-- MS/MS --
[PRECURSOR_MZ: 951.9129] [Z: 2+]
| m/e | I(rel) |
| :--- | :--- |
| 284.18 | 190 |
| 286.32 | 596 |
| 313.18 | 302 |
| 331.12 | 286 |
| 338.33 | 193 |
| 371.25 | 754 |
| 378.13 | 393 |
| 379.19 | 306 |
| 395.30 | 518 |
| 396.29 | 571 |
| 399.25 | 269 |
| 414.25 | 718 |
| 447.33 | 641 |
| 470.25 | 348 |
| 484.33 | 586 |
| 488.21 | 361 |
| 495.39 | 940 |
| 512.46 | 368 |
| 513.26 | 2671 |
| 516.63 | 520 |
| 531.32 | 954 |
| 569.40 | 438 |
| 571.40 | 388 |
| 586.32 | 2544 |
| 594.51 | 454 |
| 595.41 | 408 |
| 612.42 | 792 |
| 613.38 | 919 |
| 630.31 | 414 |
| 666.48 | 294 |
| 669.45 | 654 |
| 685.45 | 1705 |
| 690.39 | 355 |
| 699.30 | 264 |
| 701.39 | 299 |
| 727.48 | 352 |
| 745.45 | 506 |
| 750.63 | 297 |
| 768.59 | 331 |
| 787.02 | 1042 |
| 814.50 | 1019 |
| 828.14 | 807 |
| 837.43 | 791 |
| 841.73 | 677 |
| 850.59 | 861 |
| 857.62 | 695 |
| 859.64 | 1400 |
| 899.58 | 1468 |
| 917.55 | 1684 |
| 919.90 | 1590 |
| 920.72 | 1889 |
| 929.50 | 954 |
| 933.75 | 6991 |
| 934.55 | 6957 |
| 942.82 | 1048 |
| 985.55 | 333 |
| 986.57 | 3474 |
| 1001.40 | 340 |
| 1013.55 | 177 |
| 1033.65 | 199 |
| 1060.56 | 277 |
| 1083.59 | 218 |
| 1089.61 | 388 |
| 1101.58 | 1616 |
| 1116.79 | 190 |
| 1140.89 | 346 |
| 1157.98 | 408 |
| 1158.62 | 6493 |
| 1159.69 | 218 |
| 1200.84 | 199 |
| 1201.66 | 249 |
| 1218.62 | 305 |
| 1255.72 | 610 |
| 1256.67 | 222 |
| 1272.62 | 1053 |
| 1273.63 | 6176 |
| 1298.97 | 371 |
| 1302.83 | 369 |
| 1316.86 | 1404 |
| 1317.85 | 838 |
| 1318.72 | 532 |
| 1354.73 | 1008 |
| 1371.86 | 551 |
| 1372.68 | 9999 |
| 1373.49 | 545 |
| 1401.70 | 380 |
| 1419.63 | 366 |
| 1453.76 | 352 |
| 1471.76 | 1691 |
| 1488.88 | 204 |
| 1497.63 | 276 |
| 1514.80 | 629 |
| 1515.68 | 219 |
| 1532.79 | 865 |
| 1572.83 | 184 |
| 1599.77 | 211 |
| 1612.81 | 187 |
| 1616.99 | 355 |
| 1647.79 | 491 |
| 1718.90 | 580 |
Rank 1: DNTTVVDGDGDENSIDAR[Label:13C(6)15N(4)]
Posterior probability: 99%
Modifications: a heavy SILAC label on R18 | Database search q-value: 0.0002 | Taxon: Staphylococcus aureus | Neutral mass: 1901.811 Da | Residues whose order the peaks leave open: D1-N2
Peak labels:
1372.68  y13
1158.62  y11
1273.63  y12
986.57  y9
513.26  b5-H2O
685.45  y6
1471.76  y14
917.55  b9
1101.58  y10
899.58  b9-H2O
942.82  precursor-H2O^2
787.02  y15^2
814.50  y7
1354.73  y13-H2O
531.32  b5
929.50  y8
613.38  b6-NH3
1532.79  b15
612.42  b6-H2O
837.43  y16^2
371.25  y3
414.25  b4-H2O
1514.80  b15-H2O
484.33  y4
1718.90  b17
1373.49  y13 iso1
745.45  b7
1647.79  b16
630.31  b6
571.40  y5
1089.61  b11
1401.70  b14-H2O
1419.63  b14
1453.76  y14-H2O
1218.62  b12
313.18  b3-H2O
331.12  b3
1083.59  y10-H2O
1159.69  y11 iso1
1572.83  y15

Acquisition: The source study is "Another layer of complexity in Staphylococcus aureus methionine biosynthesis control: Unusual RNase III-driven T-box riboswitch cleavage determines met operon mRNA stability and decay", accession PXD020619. Taxonomy: Staphylococcus aureus subsp. aureus str. Newman. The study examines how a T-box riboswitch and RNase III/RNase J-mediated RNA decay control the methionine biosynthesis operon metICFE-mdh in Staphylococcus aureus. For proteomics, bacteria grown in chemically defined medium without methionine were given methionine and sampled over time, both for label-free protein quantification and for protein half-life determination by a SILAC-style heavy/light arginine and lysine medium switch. Glass-bead lysis, TCEP reduction, iodoacetamide alkylation, tryptic in-solution digest, C18 ZipTip desalting; nanoLC (20 cm C18, 180 min acetonitrile gradient) on Orbitrap Elite/Velos Pro, full scan at 60,000 resolution, top-20 CID MS/MS in ion trap. Sample conditions: strain: Newman; material: cells; medium: chemically defined medium without methionine; treatment: methionine addition after methionine deprivation; dose: 10 mM methionine. Protein digestion was performed with trypsin. Fragment masses are of low resolution, good to about 0.5 m/z.